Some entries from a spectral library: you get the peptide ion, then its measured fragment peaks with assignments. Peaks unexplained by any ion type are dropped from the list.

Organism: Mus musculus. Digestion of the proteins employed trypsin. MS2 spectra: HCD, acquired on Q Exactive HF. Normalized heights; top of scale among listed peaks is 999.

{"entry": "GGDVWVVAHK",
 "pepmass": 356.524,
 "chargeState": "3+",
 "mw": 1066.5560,
 "peaks": [[129.102, 481, "y1-H2O+"], [130.086, 225, "y1-NH3+"], [147.112, 320, "y1+"], [159.091, 999, "W immonium"], [230.076, 298, "b3+"], [266.160, 314, "y2-H2O+"], [284.170, 516, "y2+"], [308.171, 301, "VAH internal"], [454.275, 457, "y4+"], [515.219, 108, "b5+"], [553.343, 359, "y5+"], [739.418, 126, "y6+"]]}
Conf.: near certain, 99%

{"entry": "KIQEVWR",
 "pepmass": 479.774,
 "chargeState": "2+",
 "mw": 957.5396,
 "peaks": [[158.092, 147, "y1-NH3+"], [159.092, 115, "W immonium"], [175.118, 541, "y1+"], [214.189, 40, "a2+"], [224.175, 66, "b2-H2O+"], [225.158, 29, "b2-NH3+"], [242.185, 76, "b2+"], [344.171, 125, "y2-NH3+"], [357.175, 34, "QEV internal"], [361.196, 111, "y2+"], [371.194, 29, "IQE internal"], [460.264, 166, "y3+"], [471.266, 32, "precursor-NH3++"], [589.306, 261, "y4+"], [700.336, 168, "y5-NH3+"], [717.359, 999, "y5+"], [830.448, 698, "y6+"]]}
Conf.: near certain, 99%